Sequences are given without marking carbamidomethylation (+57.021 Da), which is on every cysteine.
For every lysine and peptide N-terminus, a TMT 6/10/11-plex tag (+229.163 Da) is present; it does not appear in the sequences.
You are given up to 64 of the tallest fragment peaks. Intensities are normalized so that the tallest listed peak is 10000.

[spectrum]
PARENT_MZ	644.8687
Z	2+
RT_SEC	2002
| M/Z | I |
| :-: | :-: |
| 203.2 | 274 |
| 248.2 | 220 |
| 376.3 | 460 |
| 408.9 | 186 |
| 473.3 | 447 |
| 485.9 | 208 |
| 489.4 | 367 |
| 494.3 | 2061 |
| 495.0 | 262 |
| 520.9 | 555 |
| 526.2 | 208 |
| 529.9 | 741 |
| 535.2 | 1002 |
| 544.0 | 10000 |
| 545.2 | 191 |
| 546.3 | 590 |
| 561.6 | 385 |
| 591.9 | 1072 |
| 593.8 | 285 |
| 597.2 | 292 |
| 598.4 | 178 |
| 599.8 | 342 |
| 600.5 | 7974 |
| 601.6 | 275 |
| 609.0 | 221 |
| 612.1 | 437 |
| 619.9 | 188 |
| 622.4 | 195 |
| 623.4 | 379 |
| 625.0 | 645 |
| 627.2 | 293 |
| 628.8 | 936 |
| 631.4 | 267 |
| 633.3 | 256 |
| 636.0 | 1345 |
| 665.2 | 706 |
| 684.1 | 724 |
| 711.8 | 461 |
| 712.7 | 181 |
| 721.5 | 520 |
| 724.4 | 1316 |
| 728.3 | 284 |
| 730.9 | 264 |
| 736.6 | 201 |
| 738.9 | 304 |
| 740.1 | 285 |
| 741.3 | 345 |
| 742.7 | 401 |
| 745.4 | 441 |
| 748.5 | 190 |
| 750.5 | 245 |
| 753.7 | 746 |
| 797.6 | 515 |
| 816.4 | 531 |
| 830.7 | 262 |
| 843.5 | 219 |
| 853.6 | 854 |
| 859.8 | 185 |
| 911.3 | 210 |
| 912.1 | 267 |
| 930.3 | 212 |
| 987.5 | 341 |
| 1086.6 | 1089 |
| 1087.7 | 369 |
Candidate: EATTLANGVLA (prob. 0.99)
Modifications: only the fixed ones | Elemental formula: C53[13C]4H98N13[15N]O19 | Calculated mass: 1287.7237 Da | Bonds covered: 4 of 10 | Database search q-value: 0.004 | Observed mass: 1287.723 Da | Specificity: one end was not made by the enzyme | Residues the ladder does not order: E1-L5, N7-G8, L10-A11
Fragment matches: 636.0 [precursor-H2O 2+], 1086.6 [b9], 816.4 [b6], 473.3 [y5], 745.4 [b5], 1087.7 [b9 M+1], 987.5 [b8], 203.2 [y2]

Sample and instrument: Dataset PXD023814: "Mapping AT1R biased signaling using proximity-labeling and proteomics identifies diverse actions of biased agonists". Sample from Homo sapiens. The study maps proteins near the angiotensin II type 1 receptor (AT1R) after stimulation with six ligands of different bias (full agonist, partial agonist, G protein-biased and beta-arrestin-biased agonists) at 90 s, 10 min and 60 min, using APEX peroxidase proximity labeling in receptor-overexpressing cells. Biotinylated proteins were enriched and quantified by multiplexed TMT proteomics, with four independent experiments per time point. Protease: trypsin. Method used for fragmentation: CID. Fragments were measured at unit resolution, so match them within 0.5 m/z.